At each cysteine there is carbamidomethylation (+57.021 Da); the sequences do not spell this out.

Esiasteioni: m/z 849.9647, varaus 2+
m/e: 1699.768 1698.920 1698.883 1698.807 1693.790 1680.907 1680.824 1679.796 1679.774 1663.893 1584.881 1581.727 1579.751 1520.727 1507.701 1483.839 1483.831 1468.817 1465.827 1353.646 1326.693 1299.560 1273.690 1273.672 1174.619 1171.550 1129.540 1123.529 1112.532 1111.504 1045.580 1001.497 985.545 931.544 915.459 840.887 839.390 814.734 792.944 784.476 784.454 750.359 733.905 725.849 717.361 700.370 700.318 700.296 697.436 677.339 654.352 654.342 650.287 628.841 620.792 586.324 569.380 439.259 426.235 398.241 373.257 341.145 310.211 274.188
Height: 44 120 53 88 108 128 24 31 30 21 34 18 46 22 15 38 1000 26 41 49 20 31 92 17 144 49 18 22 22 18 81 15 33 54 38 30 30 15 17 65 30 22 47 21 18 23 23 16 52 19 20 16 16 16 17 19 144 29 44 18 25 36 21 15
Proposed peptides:
  NTPIVENFSQPVVVR, probability 99%
Modified residues: none
Precursor error: +2.8 ppm
Backbone bonds with an ion: 11 of 14
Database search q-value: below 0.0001
Neutral mass: 1697.915 Da
Order not fixed by the main ion series: P3-I4, P11-V12, V14-R15
Fragment matches: 274.188: y2, 310.211: internal-PIV, 373.257: y3, 398.241: a4, 426.235: b4, 439.259: internal-PIVE, 569.380: y5, 628.841: y11-NH3(2+), 654.342: b6, 697.436: y6, 700.370: internal-PIVENF, 733.905: y13-NH3(2+), 784.476: y7, 792.944: y14(2+), 915.459: b8, 931.544: y8, 1045.580: y9, 1112.532: b10-H2O, 1174.619: y10, 1273.690: y11, 1465.827: y13-H2O, 1483.831: y13, 1584.881: y14, 1698.920: precursor

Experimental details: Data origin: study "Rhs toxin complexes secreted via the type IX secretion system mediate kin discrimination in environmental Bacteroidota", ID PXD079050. The sample derives from Chryseobacterium nematophagum. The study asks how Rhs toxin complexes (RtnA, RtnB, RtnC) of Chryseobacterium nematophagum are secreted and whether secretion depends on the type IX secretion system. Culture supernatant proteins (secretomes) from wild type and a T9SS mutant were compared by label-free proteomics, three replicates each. Recorded for this sample: material: culture supernatant (secreted proteins); time: overnight culture; extract: TCA precipitation. Peptides were produced with trypsin as the protease. Spectra from timsTOF HT.